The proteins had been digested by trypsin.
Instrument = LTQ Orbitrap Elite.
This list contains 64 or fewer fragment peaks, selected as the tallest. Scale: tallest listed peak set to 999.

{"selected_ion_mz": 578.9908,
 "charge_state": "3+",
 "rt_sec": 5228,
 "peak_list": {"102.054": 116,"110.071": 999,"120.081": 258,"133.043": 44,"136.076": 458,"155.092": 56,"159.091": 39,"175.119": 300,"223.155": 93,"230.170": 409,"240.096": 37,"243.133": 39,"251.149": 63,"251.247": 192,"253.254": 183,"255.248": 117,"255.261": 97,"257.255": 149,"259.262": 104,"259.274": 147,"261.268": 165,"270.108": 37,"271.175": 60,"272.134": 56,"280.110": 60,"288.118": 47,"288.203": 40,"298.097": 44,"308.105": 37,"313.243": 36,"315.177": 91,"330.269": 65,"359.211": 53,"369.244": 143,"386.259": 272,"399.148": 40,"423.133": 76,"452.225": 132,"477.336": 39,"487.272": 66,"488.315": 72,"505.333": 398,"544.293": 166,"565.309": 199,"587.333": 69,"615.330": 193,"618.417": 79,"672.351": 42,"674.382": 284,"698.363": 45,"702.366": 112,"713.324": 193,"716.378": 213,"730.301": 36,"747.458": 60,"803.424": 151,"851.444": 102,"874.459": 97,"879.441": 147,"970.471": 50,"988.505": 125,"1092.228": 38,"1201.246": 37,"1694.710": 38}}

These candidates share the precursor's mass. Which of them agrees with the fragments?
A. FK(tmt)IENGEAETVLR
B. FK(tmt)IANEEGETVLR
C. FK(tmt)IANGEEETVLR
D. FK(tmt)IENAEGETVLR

(D)
In terms of matched b and y ions, the counts are 8 for A, 7 for B, 5 for C and 10 for D.

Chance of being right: 99%
Peak identities: 102.054 (Imm-E); 120.081 (Imm-F); 175.119 (y1); 230.170 (tag ion); 270.108 (internal GET-18); 271.175 (y2-17); 288.118 (internal GET); 288.203 (y2); 477.336 (a2); 488.315 (y4); 505.333 (b2); 618.417 (b3); 674.382 (y6); 747.458 (b4); 803.424 (y7); 874.459 (y8); 988.505 (y9)